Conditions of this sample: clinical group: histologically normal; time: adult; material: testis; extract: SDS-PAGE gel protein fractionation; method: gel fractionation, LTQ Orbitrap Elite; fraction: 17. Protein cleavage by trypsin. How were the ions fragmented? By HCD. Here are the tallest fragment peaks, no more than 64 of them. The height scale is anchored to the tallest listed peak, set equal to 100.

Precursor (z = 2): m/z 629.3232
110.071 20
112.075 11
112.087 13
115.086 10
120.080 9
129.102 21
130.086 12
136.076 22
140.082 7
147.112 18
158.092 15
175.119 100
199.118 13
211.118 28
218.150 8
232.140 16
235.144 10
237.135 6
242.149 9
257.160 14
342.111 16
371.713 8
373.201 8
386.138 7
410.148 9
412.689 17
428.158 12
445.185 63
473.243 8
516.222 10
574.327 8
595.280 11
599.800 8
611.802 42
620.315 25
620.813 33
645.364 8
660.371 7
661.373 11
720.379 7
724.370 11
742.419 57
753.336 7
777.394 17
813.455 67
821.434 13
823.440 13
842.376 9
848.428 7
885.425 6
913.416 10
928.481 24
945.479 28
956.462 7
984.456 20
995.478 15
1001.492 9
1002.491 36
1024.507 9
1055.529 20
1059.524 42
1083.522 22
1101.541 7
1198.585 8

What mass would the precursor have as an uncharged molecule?
The value is 1256.632 Da, the product of (m/z − 1.00728) and 2.

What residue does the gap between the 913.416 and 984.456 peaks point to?
Observed 71.040, residue mass 71.037, matched to alanine (A).

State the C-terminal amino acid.
R (arginine).

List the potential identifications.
{"(ac)-RMDAPASAAAVR": "almost certain"}

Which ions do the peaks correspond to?
ion	m/z
y1	175.119
y9	813.455
b3	445.185
y8	742.419
y11	1059.524
precursor-NH3^2+	620.813
precursor-H2O^2+	620.315
y10	928.481
b11	1083.522
b10	984.456
a11	1055.529
b8-H2O^2+	412.689
y1-NH3	158.092
y2-NH3	257.160
b1	199.118
Imm-R-NH3	112.087
b3-NH3	428.158
b9	913.416
b4	516.222
AAV internal	242.149
b8	842.376
y7	645.364
y6	574.327
y8^2+	371.713
b7-H2O	753.336
a10	956.462
a9	885.425

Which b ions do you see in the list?
b1, b3, b4, b8, b9, b10 and b11.

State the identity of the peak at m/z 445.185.
m/z 445.185 is b3: the first 3 residues (RMD), charge 1+.